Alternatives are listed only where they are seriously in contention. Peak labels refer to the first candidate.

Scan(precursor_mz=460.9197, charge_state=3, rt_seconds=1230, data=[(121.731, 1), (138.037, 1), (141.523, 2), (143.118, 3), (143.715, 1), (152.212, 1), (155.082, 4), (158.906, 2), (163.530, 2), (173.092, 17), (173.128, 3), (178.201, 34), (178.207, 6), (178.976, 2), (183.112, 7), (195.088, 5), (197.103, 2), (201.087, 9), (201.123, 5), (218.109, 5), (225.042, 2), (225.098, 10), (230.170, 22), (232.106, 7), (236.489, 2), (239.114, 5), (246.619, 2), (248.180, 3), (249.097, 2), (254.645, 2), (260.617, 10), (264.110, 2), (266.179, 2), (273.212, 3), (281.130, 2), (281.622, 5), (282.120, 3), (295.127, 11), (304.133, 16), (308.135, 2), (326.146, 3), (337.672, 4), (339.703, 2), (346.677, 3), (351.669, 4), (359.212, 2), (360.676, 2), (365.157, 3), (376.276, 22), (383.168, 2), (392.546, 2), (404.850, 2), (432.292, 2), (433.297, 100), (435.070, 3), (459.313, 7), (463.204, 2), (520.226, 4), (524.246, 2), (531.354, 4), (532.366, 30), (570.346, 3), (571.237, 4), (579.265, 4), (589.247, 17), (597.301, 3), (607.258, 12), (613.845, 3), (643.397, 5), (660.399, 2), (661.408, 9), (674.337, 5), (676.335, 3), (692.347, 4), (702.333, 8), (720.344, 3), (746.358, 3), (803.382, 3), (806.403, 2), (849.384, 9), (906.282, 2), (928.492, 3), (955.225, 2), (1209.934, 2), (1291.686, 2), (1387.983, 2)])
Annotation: 173.128 -> internal SL-CO; 183.112 -> internal SL-H2O; 195.088 -> internal HG; 197.103 -> a2; 201.123 -> internal SL; 225.098 -> b2; 230.170 -> tag ion; 232.106 -> b4++; 239.114 -> internal HT; 260.617 -> b5++; 264.110 -> internal HGS-H2O; 282.120 -> internal HGS; 295.127 -> b6-H2O++; 304.133 -> b6++; 308.135 -> b3-H2O; 326.146 -> b3; 351.669 -> b7-H2O++; 360.676 -> b7++; 376.276 -> y1; 383.168 -> internal THGS; 433.297 -> y2; 463.204 -> b4; 520.226 -> b5; 532.366 -> y3; 579.265 -> a6; 589.247 -> b6-H2O; 607.258 -> b6; 643.397 -> y4-H2O; 661.408 -> y4; 692.347 -> a7; 702.333 -> b7-H2O; 720.344 -> b7; 849.384 -> b8
Top hit: SHTHGSLEVGK(tmt) (99%)
PTMs: a TMT 6/10/11-plex tag on K11
Chemical formula: C56[13C]4H98N17[15N]O19
Theoretical neutral mass: 1379.7360 Da
Share of listed intensity explained: 64%
Bonds covered: 9 of 10
From protein: Probable imidazolonepropionase (Amdhd1, Q9DBA8)
Organism: Mus musculus
Neutral mass: 1379.737 Da

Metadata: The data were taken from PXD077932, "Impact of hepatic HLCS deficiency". The sample was obtained from Mus musculus. Experimental condition: run type: fraction series; material: liver; genotype: Hlcs floxed; time: 24 h fasted; tmt mix: eGFP-injected control and iCre-injected Hlcs liver knockout; fraction: 11. Digest: trypsin. MS instrument: Orbitrap Fusion Lumos | fragmentation: HCD.